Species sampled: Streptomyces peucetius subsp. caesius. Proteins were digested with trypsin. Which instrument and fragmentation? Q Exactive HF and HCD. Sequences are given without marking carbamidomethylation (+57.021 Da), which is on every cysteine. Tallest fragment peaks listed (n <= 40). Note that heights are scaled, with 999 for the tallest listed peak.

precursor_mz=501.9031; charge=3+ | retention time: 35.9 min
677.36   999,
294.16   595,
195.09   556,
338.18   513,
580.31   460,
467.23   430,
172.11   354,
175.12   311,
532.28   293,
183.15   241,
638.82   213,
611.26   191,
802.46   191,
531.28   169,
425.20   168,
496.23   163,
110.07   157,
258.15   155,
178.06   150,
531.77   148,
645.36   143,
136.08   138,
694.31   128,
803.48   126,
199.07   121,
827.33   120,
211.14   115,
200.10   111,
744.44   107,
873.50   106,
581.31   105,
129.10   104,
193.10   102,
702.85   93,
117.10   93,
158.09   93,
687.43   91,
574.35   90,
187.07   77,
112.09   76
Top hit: GHVMADTDPLEYR
Match probability: 99%
Mods: none | Molecular formula: C64H98N18O22S | Error: +3.4 ppm | Matched intensity: 63% | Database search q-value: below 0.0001 | Protein match: Multifunctional oxoglutarate decarboxylase/oxoglutarate dehydrogenase thiamine pyrophosphate-binding subunit/dihydrolipoyllysine-residue succinyltransferase subunit (OGH68_24680, A0ABY6IBF5) | Residues: 427-439
Fragment assignments: 175.12 y1, 338.18 y2, 467.23 y3, 580.31 y4, 677.36 y5, 195.09 b2, 294.16 b3, 425.20 b4, 496.23 b5, 611.26 b6, 827.33 b8, 158.09 y1-17, 183.15 PL-28 internal, 187.07 AD internal, 211.14 PL internal, 110.07 imm(H), 112.09 imm(R-17), 136.08 imm(Y)